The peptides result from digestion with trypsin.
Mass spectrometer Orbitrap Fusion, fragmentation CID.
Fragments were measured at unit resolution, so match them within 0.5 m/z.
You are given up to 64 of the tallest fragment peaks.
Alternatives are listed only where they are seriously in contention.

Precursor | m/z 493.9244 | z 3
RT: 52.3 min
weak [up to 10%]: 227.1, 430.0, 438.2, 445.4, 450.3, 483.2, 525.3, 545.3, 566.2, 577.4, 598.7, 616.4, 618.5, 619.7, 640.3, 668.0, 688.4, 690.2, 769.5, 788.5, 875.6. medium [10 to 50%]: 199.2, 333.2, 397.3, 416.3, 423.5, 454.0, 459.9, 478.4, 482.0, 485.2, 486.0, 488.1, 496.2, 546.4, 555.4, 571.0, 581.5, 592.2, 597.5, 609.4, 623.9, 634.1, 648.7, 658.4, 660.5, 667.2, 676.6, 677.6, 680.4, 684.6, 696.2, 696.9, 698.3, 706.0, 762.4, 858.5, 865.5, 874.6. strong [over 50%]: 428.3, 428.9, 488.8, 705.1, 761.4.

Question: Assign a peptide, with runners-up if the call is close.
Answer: AGATHSPPTDLVWK
Confidence: 99%

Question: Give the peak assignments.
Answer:
mz,ion
333.2,y2
438.2,b5
478.4,y8^2+
488.1,precursor-H2O^3+
525.3,b6
545.3,y4
660.5,y5
676.6,y12^2+
705.1,y13^2+
761.4,y6
762.4,y6 iso1
858.5,y7

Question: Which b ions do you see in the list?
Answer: b5 and b6.

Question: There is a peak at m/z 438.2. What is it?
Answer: That's b5 at m/z 438.2, in other words the first 5 residues (AGATH), charge 1+.

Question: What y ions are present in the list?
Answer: y2, y4, y5, y6, y7, y8, y12 and y13.

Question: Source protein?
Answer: Prelamin-A/C (LMNA, P02545), residues 502 to 515.